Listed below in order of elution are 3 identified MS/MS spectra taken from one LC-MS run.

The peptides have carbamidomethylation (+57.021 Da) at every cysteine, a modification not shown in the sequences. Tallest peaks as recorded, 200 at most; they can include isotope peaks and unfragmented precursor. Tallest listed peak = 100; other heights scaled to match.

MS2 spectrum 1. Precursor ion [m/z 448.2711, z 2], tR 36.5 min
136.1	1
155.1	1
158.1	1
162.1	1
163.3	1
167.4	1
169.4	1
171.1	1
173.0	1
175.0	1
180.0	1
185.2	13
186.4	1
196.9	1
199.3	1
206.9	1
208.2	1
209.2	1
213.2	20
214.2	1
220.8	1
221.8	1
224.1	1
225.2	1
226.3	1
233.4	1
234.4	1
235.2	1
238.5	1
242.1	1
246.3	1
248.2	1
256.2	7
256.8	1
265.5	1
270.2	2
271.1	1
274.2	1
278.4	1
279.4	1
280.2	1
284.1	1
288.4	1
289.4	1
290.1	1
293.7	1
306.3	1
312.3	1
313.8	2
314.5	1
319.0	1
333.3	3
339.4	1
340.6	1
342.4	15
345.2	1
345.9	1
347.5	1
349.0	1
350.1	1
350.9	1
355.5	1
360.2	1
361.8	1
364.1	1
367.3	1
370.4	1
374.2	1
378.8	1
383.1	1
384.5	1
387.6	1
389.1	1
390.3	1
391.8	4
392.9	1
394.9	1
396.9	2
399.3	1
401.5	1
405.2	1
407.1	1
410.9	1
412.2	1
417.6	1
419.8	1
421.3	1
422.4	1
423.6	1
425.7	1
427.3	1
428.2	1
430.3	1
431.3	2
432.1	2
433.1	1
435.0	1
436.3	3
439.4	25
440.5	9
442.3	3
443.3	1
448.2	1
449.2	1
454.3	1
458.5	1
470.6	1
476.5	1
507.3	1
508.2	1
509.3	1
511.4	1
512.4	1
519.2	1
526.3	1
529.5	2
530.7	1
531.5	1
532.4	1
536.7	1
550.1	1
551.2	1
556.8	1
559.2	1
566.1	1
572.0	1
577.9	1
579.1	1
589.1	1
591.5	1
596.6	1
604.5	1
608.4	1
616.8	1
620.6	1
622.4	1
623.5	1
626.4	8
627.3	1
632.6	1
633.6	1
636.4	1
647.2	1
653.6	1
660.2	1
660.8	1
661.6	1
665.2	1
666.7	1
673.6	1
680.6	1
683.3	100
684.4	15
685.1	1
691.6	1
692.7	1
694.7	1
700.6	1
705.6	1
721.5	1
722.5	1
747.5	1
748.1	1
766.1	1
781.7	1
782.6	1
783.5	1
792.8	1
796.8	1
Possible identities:
  LVGPSPAVR - near certain, 99%
Molecular formula: C40H70N12O11
Precursor mass error: -1.2 ppm
Explained intensity: 76%
Measured neutral mass: 894.528 Da
Fragment assignments:
- 683.3: y7
- 439.4: prec-H2O 2+
- 213.2: b2
- 342.4: y7 2+
- 684.4: y7 13C
- 185.2: a2
- 626.4: y6
- 391.8: y8 2+
- 442.3: y4
- 333.3: y7-H2O 2+
- 436.3: b5-H2O
- 270.2: b3
- 627.3: y6 13C
- 443.3: y4 13C

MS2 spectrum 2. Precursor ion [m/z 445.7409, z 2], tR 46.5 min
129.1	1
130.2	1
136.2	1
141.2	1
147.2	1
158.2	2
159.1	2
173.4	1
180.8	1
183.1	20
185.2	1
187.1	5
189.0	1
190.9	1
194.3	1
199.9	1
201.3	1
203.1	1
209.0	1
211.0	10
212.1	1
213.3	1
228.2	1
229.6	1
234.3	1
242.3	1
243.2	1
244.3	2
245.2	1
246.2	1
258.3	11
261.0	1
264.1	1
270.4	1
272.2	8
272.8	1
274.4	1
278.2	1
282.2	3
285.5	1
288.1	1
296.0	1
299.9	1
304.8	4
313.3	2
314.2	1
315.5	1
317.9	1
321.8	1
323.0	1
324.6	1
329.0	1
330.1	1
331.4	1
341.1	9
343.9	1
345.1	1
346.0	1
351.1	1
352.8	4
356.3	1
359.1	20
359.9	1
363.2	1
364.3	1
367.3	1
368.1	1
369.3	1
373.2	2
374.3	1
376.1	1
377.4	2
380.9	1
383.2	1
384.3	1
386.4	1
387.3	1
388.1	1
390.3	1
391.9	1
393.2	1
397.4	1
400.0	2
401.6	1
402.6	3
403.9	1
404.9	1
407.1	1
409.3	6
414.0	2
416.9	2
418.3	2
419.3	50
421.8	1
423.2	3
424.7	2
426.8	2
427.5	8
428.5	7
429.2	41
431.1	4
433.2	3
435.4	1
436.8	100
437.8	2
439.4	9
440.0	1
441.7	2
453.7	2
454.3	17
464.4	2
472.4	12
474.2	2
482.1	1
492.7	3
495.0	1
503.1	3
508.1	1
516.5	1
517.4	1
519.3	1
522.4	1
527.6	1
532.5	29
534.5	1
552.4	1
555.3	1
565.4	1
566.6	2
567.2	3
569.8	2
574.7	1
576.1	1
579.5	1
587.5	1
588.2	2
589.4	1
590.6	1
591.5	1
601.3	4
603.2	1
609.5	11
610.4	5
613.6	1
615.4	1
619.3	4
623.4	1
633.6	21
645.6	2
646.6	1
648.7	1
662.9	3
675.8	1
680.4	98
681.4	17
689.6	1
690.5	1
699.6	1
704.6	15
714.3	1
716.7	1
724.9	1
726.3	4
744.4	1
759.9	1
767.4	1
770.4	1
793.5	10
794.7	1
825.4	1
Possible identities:
  DAATLFPR - very likely, 85%
  DAATIFPR - long shot, 10%
Molecular formula: C40H63N11O12
Precursor mass error: +1.7 ppm
Explained intensity: 45%
Measured neutral mass: 889.467 Da
Fragment assignments (top candidate):
- 436.8: prec-H2O 2+
- 419.3: y3
- 532.5: y4
- 633.6: y5
- 359.1: b4
- 454.3: b5-H2O
- 704.6: y6
- 472.4: b5
- 258.3: b3
- 341.1: b4-H2O
- 272.2: y2
- 187.1: b2
- 352.8: y6 2+
- 619.3: b6
- 601.3: b6-H2O

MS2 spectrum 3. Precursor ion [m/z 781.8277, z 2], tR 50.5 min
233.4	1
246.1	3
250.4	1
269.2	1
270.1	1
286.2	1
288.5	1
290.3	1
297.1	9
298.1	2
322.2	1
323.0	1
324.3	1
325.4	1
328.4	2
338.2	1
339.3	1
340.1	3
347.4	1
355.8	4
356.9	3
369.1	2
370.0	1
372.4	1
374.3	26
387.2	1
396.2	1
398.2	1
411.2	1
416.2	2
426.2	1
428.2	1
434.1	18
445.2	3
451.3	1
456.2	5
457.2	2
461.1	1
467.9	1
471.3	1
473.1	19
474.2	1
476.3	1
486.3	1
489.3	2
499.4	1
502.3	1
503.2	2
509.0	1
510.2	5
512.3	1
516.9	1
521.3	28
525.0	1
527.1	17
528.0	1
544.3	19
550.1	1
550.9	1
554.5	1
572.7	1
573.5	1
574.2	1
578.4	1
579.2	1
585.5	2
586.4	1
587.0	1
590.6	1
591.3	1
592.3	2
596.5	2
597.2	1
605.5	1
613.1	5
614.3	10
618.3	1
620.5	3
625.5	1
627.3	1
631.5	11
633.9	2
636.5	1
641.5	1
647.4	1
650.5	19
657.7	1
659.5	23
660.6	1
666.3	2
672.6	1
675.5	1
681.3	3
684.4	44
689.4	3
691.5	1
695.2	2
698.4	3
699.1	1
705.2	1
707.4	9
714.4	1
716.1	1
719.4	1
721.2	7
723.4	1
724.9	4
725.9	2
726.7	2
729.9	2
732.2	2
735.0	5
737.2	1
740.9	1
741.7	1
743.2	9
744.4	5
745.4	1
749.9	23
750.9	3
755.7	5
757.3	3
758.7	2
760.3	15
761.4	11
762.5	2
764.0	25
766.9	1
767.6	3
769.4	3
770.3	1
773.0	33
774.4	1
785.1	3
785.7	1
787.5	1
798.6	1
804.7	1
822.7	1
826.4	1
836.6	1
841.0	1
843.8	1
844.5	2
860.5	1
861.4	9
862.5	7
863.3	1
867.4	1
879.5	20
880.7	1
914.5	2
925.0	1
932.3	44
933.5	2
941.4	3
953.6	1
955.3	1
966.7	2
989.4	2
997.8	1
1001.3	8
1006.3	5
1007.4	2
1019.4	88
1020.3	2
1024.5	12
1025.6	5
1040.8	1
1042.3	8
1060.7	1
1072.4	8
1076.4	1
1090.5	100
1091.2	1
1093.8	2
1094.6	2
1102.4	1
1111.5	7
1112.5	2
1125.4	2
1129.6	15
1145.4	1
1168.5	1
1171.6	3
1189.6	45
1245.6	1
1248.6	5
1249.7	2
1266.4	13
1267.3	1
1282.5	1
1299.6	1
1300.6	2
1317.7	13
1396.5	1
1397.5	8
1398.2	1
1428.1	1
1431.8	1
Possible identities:
  NMQVASFTYSHMM[Oxidation] - very likely, 85%
  NMQVASFTYSHM[Oxidation]M - long shot, 15%
Molecular formula: C66H99N17O21S3
Precursor mass error: +2.9 ppm
Explained intensity: 69%
Measured neutral mass: 1561.641 Da
Fragment assignments (top candidate):
- 1090.5: y9
- 1019.4: y8
- 1189.6: y10
- 684.4: y5
- 932.3: y7
- 773.0: prec-H2O 2+
- 521.3: y4
- 374.3: b3
- 659.5: y11 2+
- 879.5: b8
- 473.1: b4
- 544.3: b5
- 650.5: y11-H2O 2+
- 434.1: y3
- 527.1: b5-NH3
- 1129.6: b10
- 760.3: b7-H2O
- 1266.4: b11
- 1317.7: y11
- 1024.5: b9-H2O
- 631.5: b6
- 614.3: b6-NH3
- 861.4: b8-H2O
- 297.1: y2
- 1397.5: b12
- 1042.3: b9
- 1072.4: y9-H2O
- 1111.5: b10-H2O
- 456.2: b4-NH3
- 1248.6: b11-H2O
- 724.9: y12 2+
- 445.2: a4
- 1171.6: y10-H2O
- 246.1: b2
- 914.5: y7-H2O
- 1020.3: y8 13C
- 933.5: y7 13C
- 1112.5: b10-H2O 13C
- 1267.3: b11 13C
- 528.0: b5-NH3 13C
- 474.2: b4 13C

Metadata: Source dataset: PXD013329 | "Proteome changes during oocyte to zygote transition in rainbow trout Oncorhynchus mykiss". Species: Oncorhynchus mykiss. Experimental condition: material: egg; extract: 1% SDS lysate, in-gel trypsin digest. Protein digestion was performed with trypsin. Data were collected with CID fragmentation on LTQ Orbitrap Elite. Fragment masses are of low resolution, good to about 0.5 m/z.